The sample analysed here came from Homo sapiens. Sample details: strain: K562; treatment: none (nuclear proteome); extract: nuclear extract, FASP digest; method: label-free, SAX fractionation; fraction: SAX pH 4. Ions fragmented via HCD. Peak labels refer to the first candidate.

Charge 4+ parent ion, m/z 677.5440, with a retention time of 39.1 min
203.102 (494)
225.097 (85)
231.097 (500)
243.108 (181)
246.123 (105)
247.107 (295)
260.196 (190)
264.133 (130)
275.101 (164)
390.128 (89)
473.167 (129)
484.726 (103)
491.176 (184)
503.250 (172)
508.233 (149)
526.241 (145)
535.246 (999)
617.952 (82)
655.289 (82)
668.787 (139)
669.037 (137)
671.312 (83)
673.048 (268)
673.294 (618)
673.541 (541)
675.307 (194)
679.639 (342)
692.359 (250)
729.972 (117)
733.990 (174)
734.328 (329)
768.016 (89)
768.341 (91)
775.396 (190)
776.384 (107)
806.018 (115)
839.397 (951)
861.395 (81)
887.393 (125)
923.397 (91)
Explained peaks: 243.108 is y2+ | 675.307 is y6+ | 861.395 is y16++ | 679.639 is y19+++ | 733.990 is y20+++ | 806.018 is y22+++ | 225.097 is y2-H2O+ | 275.101 is b2-NH3+ | 390.128 is b3-NH3+ | 491.176 is b4-NH3+ | 264.133 is a2+ | 673.048 is precursor-H2O++++ | 673.294 is precursor-NH3++++ | 673.541 is precursor-NH3++++ 13C | 734.328 is y20+++ 13C
Match: QYDTYGEEGLKDGHQSSHGDIFSH (confidence 90%)
PTMs: none; Elemental formula: C116H163N33O43; Calculated mass: 2706.1583 Da; Precursor mass error: -4.2 ppm; Species: Homo sapiens; Residues whose order the peaks leave open: Q1-Y2, D3-T4, G6-E8, G9-H18, G19-F22, S23-H24